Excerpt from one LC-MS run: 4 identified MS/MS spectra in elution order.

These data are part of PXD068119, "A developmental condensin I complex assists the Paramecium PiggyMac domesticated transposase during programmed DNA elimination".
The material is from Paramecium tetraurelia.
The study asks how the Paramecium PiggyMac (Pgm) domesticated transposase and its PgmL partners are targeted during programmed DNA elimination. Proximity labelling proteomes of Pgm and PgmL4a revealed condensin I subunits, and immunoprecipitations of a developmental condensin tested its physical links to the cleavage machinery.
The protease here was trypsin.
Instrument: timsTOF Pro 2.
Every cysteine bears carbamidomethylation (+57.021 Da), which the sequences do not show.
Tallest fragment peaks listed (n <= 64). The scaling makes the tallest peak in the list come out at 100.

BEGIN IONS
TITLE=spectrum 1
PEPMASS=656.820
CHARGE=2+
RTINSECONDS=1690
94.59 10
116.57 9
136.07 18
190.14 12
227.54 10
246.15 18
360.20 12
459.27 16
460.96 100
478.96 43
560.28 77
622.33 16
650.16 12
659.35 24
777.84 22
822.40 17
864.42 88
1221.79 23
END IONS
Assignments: y2 at 246.15 | y3 at 360.20 | y4 at 459.27 | y5 at 622.33 | y7 at 864.42 | immonium Y at 136.07
ID: TSLM[+15.9949]NQYVNAR - 0.99

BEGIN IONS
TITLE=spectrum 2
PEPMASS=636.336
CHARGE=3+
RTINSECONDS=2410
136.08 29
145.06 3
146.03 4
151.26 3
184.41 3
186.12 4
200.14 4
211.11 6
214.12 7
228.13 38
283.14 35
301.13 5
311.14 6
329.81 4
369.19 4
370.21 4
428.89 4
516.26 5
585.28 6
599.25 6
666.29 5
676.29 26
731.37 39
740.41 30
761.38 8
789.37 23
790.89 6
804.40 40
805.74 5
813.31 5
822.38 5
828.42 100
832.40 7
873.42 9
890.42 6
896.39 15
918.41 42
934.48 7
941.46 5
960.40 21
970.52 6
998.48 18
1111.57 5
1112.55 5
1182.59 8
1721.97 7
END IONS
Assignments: y8 at 804.40 | y9 at 941.46 | y10 at 998.48 | y11 at 1111.57 | y12 at 1182.59 | y17++ at 790.89 | b2 at 228.13 | y8-CH4SO at 740.41 | y10-CH4SO at 934.48 | b2-NH3 at 211.11 | a2 at 200.14
ID: INVNGGAVALGHPIGM[+15.9949]SGAR - 0.90

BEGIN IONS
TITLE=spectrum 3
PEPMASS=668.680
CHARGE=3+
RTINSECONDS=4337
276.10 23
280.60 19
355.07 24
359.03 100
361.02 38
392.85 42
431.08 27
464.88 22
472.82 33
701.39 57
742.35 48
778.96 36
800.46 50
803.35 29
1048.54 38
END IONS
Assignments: y7 at 701.39 | y8 at 800.46 | y10 at 1048.54 | b2 at 276.10 | b7 at 742.35
ID: M[+15.9949]QAIAPNLTTM[+15.9949]VGELVGAR - 0.90

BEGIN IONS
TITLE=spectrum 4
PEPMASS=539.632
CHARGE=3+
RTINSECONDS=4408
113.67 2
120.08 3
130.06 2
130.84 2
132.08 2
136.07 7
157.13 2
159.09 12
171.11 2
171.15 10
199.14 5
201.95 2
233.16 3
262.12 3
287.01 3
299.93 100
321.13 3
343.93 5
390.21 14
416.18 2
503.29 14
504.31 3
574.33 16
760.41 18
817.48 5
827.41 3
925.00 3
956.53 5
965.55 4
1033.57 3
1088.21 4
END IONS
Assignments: y4 at 390.21 | y5 at 503.29 | y6 at 574.33 | y7 at 760.41 | y9 at 956.53 | b2 at 199.14 | a2 at 171.15 | immonium Y at 136.07 | immonium W at 159.09
ID: VVVAYEPVWAIGTGR - 0.90